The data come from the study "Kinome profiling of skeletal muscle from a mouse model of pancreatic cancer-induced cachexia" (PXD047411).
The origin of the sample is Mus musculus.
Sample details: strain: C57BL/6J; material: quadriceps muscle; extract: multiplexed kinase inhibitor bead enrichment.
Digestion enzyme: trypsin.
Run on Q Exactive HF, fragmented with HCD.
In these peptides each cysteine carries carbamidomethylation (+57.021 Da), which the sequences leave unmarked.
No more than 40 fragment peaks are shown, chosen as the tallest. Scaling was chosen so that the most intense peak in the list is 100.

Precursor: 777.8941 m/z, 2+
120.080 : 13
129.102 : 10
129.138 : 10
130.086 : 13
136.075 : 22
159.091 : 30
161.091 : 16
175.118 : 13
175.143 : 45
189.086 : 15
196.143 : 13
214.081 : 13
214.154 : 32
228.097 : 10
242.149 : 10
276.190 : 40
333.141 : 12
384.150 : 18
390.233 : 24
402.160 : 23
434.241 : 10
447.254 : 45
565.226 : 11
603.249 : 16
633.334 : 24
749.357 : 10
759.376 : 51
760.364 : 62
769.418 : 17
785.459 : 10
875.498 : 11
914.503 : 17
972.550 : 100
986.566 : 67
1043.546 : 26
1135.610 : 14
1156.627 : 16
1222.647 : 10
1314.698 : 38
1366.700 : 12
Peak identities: y7 (875.498); y8 (972.550); y9 (1135.610); y10 (1222.647); b4 (333.141); y1-H2O (129.102); y1-NH3 (130.086); b3-H2O (214.081); b5-H2O (402.160); b6-H2O (565.226); imm Y (136.075)
Interpretation: SSGTSYPDVLKCLK, very likely
Modified residues: only the fixed ones
Calculated mass: 1553.7759 Da
Precursor mass error: -1.5 ppm
Bonds covered: 4 of 13
Source protein: Serine protease 1 (PRSS1, P00760)
Residues: 149-162
Species: Bos taurus
Neutral mass: 1553.774 Da